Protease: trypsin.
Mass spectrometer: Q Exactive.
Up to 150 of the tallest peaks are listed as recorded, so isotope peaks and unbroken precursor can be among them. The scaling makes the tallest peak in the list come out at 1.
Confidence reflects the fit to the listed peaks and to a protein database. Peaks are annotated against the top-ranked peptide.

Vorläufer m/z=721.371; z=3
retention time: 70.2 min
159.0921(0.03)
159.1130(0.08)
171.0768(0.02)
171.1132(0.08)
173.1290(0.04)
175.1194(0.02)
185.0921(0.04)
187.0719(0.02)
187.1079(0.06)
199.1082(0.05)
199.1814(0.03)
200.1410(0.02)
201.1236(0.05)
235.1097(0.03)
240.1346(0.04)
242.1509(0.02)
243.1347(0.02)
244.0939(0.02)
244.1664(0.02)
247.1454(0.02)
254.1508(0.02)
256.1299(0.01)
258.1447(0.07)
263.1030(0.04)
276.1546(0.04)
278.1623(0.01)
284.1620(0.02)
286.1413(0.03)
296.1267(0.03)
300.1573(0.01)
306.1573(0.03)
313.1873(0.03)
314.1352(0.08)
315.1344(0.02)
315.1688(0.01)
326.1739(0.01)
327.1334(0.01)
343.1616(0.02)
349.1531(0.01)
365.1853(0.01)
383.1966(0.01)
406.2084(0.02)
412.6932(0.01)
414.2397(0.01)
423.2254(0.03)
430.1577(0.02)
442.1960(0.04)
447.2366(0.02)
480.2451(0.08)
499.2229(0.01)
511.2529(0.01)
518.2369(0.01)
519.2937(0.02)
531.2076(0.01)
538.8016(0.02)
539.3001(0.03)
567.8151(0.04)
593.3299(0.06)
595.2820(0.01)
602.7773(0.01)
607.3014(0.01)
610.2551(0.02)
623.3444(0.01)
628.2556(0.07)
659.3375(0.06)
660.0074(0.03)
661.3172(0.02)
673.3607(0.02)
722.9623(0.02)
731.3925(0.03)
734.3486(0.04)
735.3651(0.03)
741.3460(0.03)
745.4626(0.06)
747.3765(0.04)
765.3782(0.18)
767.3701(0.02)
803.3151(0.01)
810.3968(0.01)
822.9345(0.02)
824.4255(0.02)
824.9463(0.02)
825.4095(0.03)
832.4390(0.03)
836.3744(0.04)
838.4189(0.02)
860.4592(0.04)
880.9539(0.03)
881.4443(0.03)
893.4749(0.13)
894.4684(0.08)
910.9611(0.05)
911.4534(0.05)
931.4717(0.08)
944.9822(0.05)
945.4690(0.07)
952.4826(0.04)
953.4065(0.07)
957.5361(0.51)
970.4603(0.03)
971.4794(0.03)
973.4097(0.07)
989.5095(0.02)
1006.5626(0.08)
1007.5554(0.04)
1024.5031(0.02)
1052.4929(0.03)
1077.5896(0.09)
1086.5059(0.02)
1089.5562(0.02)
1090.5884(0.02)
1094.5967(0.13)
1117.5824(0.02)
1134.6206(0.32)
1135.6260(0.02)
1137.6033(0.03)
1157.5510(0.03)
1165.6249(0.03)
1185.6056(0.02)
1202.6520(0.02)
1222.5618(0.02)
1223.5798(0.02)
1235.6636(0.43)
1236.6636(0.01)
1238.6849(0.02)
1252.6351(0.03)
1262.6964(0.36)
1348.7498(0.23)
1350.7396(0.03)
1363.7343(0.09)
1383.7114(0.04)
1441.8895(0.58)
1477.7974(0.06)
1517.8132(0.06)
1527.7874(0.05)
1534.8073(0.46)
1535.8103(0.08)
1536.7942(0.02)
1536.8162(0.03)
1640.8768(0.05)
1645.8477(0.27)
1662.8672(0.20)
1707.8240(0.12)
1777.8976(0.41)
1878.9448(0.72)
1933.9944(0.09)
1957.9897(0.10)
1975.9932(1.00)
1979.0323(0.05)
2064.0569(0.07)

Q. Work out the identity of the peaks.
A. a2 (159.1130); LG internal (171.1132); SP internal (185.0921); GE internal (187.0719); b2 (187.1079); PT internal (199.1082); GAL internal (242.1509); EL internal (243.1347); DQ internal (244.0939); y2-H2O (258.1447); y2 (276.1546); b3 (284.1620); D(+57.02)L internal (286.1413); PTD-H2O internal (296.1267); GEL internal (300.1573); PTD internal (314.1352); D(+57.02)LG internal (343.1616); y6++ (383.1966); y3 (423.2254); DQGE internal (430.1577); PTDQ internal (442.1960); y7++ (447.2366); y4 (480.2451); y9++ (539.3001); y10++ (567.8151); y5 (593.3299); PTDQGE internal (628.2556); y18+++ (659.3375); y6-H2O (747.3765); y6 (765.3782); y15-H2O++ (822.9345); y7 (893.4749); y17-NH3++ (931.4717); y8 (1006.5626); y9 (1077.5896); y10-NH3 (1117.5824); y10 (1134.6206); y10 iso1 (1135.6260); y11 (1235.6636); y11 iso1 (1236.6636); y12 (1348.7498); y13 (1477.7974); y14 (1534.8073); y14 iso1 (1535.8103); y14 iso2 (1536.8162); y15-NH3 (1645.8477); y15 (1662.8672); y16 (1777.8976); y17 (1878.9448); y18-H2O (1957.9897); y18 (1975.9932)

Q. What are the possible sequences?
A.
1. VSPTDQGELTGALKD(+57.02)LGFEK - good